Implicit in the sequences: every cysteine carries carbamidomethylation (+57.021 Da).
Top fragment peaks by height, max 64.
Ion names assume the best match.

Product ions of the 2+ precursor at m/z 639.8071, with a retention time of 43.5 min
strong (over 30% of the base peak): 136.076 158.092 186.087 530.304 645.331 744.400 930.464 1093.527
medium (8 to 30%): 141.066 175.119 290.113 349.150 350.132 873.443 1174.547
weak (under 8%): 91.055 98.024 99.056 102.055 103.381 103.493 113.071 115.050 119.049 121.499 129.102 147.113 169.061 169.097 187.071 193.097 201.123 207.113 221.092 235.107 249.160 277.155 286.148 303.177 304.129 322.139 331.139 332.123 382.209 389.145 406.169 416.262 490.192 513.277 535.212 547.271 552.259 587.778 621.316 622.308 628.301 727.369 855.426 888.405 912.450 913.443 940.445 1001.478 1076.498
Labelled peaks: {"y1": 175.12, "y2": 303.18, "y3": 416.26, "y4": 530.30, "y5": 645.33, "y6": 744.40, "y7": 873.44, "y8": 930.46, "y9": 1093.53, "y9^2": 547.27, "b2": 186.09, "b3": 349.15, "b4": 406.17, "b5": 535.21, "y2-NH3": 286.15, "y4-NH3": 513.28, "y5-NH3": 628.30, "y6-NH3": 727.37, "y7-H2O": 855.43, "y8-H2O": 912.45, "y8-NH3": 913.44, "y9-NH3": 1076.50, "b2-NH3": 169.06, "b3-H2O": 331.14, "b3-NH3": 332.12, "b4-NH3": 389.15, "a2": 158.09, "internal GE": 187.07, "internal YG-CO": 193.10, "internal AY-CO": 207.11, "internal YG": 221.09, "internal AY": 235.11, "internal YGE": 350.13, "imm(E)": 102.06, "imm(Y)": 136.08}
Candidates:
1) NAYGEVDNLQR - high
Formula: C53H83N17O20 | Calculated mass: 1277.6000 Da | Error: -0.3 ppm | Share of listed intensity explained: 85% | Source protein: Aspartokinase (lysC, D8DY90) | Protein positions: 186-196 | Taxon: Segatella baroniae | Observed mass: 1277.600 Da | Stretches of unproven order: N1-A2

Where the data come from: Organism: Segatella baroniae B14. Experimental condition: strain: B14; material: cells; medium: M2-B. Proteolytic enzyme: trypsin. Mass spectrometer: Q Exactive HF. Fragmentation method: HCD.